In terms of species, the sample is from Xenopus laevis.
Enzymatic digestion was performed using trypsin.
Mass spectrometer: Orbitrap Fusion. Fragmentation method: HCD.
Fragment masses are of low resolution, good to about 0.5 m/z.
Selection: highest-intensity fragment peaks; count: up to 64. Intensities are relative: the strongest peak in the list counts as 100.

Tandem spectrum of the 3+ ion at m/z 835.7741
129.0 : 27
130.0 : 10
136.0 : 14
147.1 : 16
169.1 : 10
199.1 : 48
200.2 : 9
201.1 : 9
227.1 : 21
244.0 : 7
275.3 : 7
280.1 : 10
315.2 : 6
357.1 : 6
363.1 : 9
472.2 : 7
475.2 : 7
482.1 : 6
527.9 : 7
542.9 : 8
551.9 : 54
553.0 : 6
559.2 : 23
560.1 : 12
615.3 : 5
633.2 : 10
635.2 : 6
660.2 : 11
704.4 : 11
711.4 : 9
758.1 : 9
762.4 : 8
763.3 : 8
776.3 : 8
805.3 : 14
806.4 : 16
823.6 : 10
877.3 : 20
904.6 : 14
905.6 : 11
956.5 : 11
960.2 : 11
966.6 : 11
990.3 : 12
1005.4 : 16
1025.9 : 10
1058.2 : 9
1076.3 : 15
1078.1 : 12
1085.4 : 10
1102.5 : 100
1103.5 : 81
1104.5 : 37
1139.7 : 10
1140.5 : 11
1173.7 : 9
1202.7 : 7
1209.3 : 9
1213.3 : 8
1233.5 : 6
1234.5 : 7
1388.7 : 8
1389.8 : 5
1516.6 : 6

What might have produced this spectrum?
LLEGDSFDLQDAVPTVTTQTVKK
Match probability: 0.99

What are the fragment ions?
147.1 y1 +K | 275.3 y2 +K | 475.2 y4 +TV | 704.4 y6 +TQ | 805.3 y7 +T | 904.6 y8 +V | 1005.4 y9 +T | 1102.5 y10 +P | 551.9 y10 2+ | 758.1 y14 2+ | 660.2 y18 3+ | 1140.5 y21 2+ +EGD | 227.1 b2 +LL | 527.9 b5 +EGD | 615.3 b6 +S | 762.4 b7 +F | 877.3 b8 +D | 990.3 b9 +L | 1233.5 b11 +QD | 129.0 y1-H2O | 357.1 y3-NH3 | 1085.4 y10-NH3 | 199.1 a2 | 1103.5 y10 isotope

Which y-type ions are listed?
y1, y2, y4, y6, y7, y8, y9, y10, y14, y18 and y21.

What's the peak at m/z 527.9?
The ion at m/z 527.9 is b5, corresponding to the first 5 residues (LLEGD), charge 1+.

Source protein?
Keratin, type I cytoskeletal 18-B (krt18-b, Q7SY65), residues 385 to 407 (not unique: other genes encoding it, 2).

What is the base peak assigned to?
At m/z 1102.5 the ion is y10, which denotes the last 10 residues (PTVTTQTVKK), charge 1+.